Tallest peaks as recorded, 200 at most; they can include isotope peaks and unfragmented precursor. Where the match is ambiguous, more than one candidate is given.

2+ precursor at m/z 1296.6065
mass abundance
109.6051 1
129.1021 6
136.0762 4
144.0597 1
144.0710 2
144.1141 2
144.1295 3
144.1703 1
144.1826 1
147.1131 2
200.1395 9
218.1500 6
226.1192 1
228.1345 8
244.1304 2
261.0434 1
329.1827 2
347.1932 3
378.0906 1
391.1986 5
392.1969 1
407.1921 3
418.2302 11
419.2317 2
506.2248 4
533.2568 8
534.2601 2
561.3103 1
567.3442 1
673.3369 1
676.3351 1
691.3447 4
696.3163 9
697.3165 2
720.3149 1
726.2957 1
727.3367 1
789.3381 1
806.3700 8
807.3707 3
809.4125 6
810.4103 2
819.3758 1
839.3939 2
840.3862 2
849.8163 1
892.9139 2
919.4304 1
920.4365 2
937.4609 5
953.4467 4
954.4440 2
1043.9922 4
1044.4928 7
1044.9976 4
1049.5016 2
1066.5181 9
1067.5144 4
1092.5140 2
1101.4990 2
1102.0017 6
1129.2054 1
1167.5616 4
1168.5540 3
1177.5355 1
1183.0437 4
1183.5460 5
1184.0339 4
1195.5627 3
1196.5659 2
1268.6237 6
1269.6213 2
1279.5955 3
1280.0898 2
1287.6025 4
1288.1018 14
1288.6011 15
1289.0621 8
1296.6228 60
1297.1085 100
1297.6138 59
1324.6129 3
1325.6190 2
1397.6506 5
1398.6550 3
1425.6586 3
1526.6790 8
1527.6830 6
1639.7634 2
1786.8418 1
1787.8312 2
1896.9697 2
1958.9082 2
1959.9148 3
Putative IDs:
1) NLYDKGDFIEETTEQLYDAEAK (0.99)
Elemental formula: C114H170N26O43 | Theoretical neutral mass: 2591.1915 Da | Error: +2.7 ppm | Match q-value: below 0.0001 | Protein's organism: Cellulophaga lytica | Observed mass: 2591.198 Da | Order not shown by the fragments: N1-L2
Identified fragments:
129.10  y1-H2O
136.08  Imm-Y
147.11  y1
200.14  a2
218.15  y2
228.13  b2
244.13  int DK
329.18  y3-H2O
347.19  y3
391.20  b3
407.19  int YDK
418.23  y4
419.23  y4 M+1
506.22  b4
533.26  y5
534.26  int EQLY
673.34  b6-H2O
691.34  b6
696.32  y6
697.32  y6 M+1
789.34  b7-NH3
806.37  b7
807.37  b7 M+1
809.41  y7
810.41  y7 M+1
819.38  b14-H2O++
920.44  y8-NH3
937.46  y8
953.45  b8
954.44  b8 M+1
1043.99  y18++
1044.49  y18++ M+1
1045.00  y18++ M+2
1049.50  b9-NH3
1066.52  b9
1067.51  b9 M+1
1092.51  y19-H2O++
1101.50  y19++
1102.00  y19++ M+1
1167.56  y10
1177.54  b10-H2O
1183.04  y20++
1183.55  y20++ M+1
1195.56  b10
1196.57  b10 M+1
1268.62  y11
1269.62  y11 M+1
1287.60  precursor-H2O++
1288.10  precursor-NH3++
1288.60  precursor-NH3++ M+1
1324.61  b11
1325.62  b11 M+1
1397.65  y12
1398.66  y12 M+1
1425.66  b12
1526.68  b13
1527.68  b13 M+1
1639.76  y14
1786.84  y15
1787.83  y15 M+1
1958.91  y17
1959.91  y17 M+1

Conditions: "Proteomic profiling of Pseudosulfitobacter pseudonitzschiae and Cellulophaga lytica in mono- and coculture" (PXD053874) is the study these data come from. The study covers Cellulophaga lytica and Pseudosulfitobacter pseudonitzschiae. Sample details: material: cells from agar colonies; medium: RMAR agar (1.2% agar). Digestion was done with trypsin. Spectra from Orbitrap Exploris 480, fragmentation method HCD.